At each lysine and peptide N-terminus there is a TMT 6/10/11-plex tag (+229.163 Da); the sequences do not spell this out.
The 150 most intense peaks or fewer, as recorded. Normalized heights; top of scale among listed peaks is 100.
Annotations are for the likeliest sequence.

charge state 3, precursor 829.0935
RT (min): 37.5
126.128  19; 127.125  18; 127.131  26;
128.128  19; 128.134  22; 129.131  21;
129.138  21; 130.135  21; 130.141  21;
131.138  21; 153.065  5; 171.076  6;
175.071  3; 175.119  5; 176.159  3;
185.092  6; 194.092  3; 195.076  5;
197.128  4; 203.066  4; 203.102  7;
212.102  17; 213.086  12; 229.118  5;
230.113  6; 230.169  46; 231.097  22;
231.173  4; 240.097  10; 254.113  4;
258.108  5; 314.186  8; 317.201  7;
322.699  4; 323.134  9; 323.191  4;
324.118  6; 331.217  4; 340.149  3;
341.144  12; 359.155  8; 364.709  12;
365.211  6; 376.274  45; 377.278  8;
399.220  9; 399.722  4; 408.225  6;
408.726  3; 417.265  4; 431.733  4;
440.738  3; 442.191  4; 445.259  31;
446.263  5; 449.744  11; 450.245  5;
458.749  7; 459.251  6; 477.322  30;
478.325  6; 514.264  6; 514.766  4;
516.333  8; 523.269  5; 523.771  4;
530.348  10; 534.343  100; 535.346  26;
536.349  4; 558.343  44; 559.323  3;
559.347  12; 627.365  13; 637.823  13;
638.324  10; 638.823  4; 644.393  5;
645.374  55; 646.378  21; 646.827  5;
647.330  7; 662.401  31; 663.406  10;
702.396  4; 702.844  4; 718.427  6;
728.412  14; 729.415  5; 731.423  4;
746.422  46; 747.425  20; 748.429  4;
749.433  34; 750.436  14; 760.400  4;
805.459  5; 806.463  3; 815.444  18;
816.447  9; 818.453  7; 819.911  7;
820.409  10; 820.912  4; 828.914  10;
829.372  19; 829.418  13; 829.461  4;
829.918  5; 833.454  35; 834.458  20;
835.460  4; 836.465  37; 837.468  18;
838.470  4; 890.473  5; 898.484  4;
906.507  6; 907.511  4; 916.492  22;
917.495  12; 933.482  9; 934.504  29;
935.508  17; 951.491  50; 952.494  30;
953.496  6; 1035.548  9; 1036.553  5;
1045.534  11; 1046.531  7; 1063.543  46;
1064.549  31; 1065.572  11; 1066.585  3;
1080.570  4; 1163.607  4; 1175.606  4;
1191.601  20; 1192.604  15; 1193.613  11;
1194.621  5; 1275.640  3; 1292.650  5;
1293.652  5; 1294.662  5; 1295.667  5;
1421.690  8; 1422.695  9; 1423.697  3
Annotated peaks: 376.27: y(1) +K, 477.32: y(2) +T, 534.34: y(3) +G, 662.40: y(4) +Q, 749.43: y(5) +S, 836.47: y(6) +S, 951.49: y(7) +D, 317.20: b(1) +S, 445.26: b(2) +Q, 558.34: b(3) +L, 645.37: b(4) +S, 746.42: b(5) +T, 833.45: b(6) +S, 934.50: b(7) +T, 1063.54: b(8) +E, 1191.60: b(9) +Q, 1292.65: b(10) +T, 1421.69: b(11) +E, 516.33: y(3)-H2O, 644.39: y(4)-H2O, 322.70: y(4)-H2O^2, 323.19: y(4)-NH3^2, 731.42: y(5)-H2O, 818.45: y(6)-H2O, 933.48: y(7)-H2O, 1175.61: y(9)-H2O, 627.37: b(4)-H2O, 728.41: b(5)-H2O, 815.44: b(6)-H2O, 916.49: b(7)-H2O, 1045.53: b(8)-H2O, 417.27: a(2), 530.35: a(3), 718.43: a(5), 805.46: a(6), 906.51: a(7), 1035.55: a(8), 1163.61: a(9), 175.07: int(SS), 203.07: int(DS), 203.10: int(TE-CO), 212.10: int(QT-H2O), 213.09: int(TE-H2O), 229.12: int(ID), 230.11: int(QT), 231.10: int(TE), 240.10: int(EQ-H2O), 258.11: int(EQ), 341.14: int(TEQ-H2O), 359.16: int(TEQ), 230.17: whole tag, 126.13: reporter ion, 127.13: reporter ion, 127.13: reporter ion, 128.13: reporter ion, 128.13: reporter ion, 129.13: reporter ion, 129.14: reporter ion, 130.14: reporter ion, 130.14: reporter ion, 131.14: reporter ion, 231.17: whole tag+i, 377.28: y(1)+i, 446.26: b(2)+i, 478.33: y(2)+i, 535.35: y(3)+i, 536.35: y(3)+2i, 559.35: b(3)+i, 646.38: b(4)+i, 663.41: y(4)+i, 729.42: b(5)-H2O+i, 747.43: b(5)+i, 748.43: b(5)+2i, 750.44: y(5)+i, 806.46: a(6)+i, 816.45: b(6)-H2O+i, 834.46: b(6)+i, 835.46: b(6)+2i, 837.47: y(6)+i, 838.47: y(6)+2i, 907.51: a(7)+i, 917.50: b(7)-H2O+i, 935.51: b(7)+i, 952.49: y(7)+i, 953.50: y(7)+2i, 1036.55: a(8)+i, 1046.53: b(8)-H2O+i, 1064.55: b(8)+i, 1192.60: b(9)+i, 1193.61: b(9)+2i, 1194.62: b(9)+3i, 1293.65: b(10)+i, 1294.66: b(10)+2i, 1295.67: b(10)+3i, 1422.70: b(11)+i, 1423.70: b(11)+2i
Top hit: SQLSTSTEQTEIDSSQGTK - very strong
Mass error: -0.4 ppm; Bonds covered: 18 of 18; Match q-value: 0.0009; Order taken from the database: none

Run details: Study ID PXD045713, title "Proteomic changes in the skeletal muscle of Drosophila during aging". Sample species: Drosophila melanogaster. The sample: run type: fraction series; strain: w1118; material: thorax (skeletal muscle), male; mixed conditions: age 1 week and 8 weeks; fraction: 4. Enzyme used for proteolysis: trypsin. MS instrument: Orbitrap Fusion | fragmentation: HCD.